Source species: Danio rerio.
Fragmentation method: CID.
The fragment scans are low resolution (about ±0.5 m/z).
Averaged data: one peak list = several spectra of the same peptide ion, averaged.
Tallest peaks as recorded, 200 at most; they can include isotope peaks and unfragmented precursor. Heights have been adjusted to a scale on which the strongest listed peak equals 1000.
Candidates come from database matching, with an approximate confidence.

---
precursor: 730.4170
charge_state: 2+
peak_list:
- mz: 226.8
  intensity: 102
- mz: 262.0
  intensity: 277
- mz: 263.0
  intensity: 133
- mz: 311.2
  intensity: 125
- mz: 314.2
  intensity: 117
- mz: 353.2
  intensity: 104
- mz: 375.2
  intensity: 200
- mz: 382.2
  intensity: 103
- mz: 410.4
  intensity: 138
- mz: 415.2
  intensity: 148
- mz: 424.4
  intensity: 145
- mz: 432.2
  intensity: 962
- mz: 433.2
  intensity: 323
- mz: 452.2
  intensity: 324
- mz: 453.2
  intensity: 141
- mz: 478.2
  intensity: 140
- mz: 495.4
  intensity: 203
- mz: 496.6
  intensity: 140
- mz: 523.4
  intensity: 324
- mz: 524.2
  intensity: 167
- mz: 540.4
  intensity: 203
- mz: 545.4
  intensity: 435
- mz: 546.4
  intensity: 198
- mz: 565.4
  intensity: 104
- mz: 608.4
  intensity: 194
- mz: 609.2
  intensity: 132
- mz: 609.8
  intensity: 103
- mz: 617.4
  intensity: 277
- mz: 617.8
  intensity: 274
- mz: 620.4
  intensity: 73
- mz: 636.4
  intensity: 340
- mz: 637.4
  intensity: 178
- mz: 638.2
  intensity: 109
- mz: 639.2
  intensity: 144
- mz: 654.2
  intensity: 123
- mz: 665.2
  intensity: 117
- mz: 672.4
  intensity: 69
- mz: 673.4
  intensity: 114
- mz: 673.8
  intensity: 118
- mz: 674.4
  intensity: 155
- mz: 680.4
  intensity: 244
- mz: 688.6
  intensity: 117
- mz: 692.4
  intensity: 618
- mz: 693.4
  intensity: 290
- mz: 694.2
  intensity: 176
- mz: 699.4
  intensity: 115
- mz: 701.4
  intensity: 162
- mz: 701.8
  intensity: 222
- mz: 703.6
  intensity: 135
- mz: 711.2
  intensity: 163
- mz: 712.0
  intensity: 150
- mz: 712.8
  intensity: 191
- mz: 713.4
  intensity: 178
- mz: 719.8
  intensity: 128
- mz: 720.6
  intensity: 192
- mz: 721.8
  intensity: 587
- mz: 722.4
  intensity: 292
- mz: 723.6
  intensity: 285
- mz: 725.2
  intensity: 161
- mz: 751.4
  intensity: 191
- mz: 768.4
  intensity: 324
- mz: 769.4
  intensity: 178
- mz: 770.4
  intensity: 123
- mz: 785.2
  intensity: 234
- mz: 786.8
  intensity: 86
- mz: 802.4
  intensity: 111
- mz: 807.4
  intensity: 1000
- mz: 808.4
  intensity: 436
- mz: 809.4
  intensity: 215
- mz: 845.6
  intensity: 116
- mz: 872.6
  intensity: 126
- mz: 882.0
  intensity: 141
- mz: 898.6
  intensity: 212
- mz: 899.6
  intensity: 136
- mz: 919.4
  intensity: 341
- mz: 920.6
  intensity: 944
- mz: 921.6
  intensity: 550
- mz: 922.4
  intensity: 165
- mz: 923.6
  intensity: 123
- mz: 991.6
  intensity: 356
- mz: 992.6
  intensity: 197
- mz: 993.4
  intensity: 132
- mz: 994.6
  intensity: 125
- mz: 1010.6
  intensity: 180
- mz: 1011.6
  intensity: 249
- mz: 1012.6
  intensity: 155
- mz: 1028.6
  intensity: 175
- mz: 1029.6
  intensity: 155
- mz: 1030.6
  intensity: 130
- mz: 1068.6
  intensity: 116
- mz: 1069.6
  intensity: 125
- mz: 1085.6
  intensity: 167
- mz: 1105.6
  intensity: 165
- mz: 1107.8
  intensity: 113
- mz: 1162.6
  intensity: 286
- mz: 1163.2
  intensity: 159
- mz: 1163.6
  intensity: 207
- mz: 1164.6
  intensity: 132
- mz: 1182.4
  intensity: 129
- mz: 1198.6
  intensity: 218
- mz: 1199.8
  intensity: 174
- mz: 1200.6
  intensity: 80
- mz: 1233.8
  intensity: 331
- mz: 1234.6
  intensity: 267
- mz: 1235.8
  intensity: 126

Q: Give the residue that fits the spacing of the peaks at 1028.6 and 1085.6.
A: The interval measures 57.0 and matches glycine (G), residue mass 57.0.

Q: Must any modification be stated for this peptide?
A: No, none to report.

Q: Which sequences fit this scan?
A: {"LLAGNALDFLGLSR": "99%"}

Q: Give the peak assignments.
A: 262.0: y2; 375.2: y3; 432.2: y4; 545.4: y5; 692.4: y6; 807.4: y7; 920.6: y8; 991.6: y9; 1105.6: y10; 1162.6: y11; 1233.8: y12; 540.4: b6; 768.4: b8; 1028.6: b10; 1085.6: b11; 1198.6: b12; 415.2: y4-NH3; 452.2: b5-NH3; 636.4: b7-NH3; 751.4: b8-NH3; 1010.6: b10-H2O; 1068.6: b11-NH3; 721.8: precursor-H2O²⁺; 433.2: y4 13C; 546.4: y5 13C; 637.4: b7-NH3 13C; 693.4: y6 13C; 769.4: b8 13C; 808.4: y7 13C; 921.6: y8 13C; 992.6: y9 13C

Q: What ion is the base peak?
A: The annotation at m/z 807.4 is y7, which stands for the last 7 residues (DFLGLSR), charge 1+.